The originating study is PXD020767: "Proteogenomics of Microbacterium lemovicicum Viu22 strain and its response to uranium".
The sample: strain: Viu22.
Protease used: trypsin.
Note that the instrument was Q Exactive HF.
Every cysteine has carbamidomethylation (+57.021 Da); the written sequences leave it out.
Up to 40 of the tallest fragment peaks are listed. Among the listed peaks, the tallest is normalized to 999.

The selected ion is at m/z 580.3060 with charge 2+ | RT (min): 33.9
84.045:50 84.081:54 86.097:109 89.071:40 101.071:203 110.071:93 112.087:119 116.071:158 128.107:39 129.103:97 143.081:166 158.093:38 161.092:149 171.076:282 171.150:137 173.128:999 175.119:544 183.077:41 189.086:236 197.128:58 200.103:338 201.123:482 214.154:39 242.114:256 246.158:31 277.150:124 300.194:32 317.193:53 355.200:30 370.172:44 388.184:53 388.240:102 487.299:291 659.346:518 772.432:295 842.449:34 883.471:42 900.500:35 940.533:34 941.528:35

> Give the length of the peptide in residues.
Residues: 12.

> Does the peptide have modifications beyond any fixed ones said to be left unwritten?
No, none.

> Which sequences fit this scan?
STAQIGDAVAAR
How sure: 99%
Other possibilities: none found

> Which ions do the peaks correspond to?
175.119 [y1], 659.346 [y7], 200.103 [internal AQ], 772.432 [y8], 487.299 [y5], 171.076 [b2-H2O], 242.114 [b3-H2O], 189.086 [b2], 101.071 [immonium Q], 143.081 [internal AA], 161.092 [a2], 112.087 [immonium R-NH3], 86.097 [immonium L/I], 317.193 [y3], 388.184 [b4], 84.045 [immonium Q-NH3], 370.172 [b4-H2O], 883.471 [y9-NH3], 158.093 [y1-NH3], 900.500 [y9], 246.158 [y2]

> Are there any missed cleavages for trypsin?
No missed sites.

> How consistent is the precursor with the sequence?
The deviation from the calculated m/z of 580.3069 is -1.6 ppm.

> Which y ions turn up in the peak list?
y1, y2, y3, y5, y7, y8 and y9.